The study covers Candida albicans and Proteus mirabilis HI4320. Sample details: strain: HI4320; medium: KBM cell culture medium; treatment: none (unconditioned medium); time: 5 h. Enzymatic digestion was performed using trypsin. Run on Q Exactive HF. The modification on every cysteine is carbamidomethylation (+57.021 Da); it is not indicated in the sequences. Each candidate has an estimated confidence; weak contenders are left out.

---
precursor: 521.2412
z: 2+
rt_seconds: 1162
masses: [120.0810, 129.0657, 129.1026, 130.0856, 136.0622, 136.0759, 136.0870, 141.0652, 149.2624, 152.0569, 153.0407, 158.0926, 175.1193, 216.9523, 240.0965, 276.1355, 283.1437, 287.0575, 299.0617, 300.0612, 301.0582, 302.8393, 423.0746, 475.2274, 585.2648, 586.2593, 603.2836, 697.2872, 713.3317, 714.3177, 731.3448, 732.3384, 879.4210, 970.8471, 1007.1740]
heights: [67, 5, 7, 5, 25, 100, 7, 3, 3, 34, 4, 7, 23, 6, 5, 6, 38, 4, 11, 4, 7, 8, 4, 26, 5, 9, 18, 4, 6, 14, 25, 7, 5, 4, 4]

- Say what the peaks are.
  175.1193 is y1+ | 475.2274 is y4+ | 603.2836 is y5+ | 731.3448 is y6+ | 158.0926 is y1-NH3+ | 585.2648 is y5-H2O+ | 586.2593 is y5-NH3+ | 713.3317 is y6-H2O+ | 714.3177 is y6-NH3+ | 283.1437 is a2+ | 276.1355 is int. FQ | 120.0810 is imm. F | 136.0759 is imm. Y

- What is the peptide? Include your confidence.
  YFQQGNER
Chance of being right: 99%
Alternatives: n/a

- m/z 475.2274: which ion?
  m/z 475.2274 is identified as y4+, representing the last 4 residues (GNER), charge 1+.

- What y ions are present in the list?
  y1, y4, y5 and y6.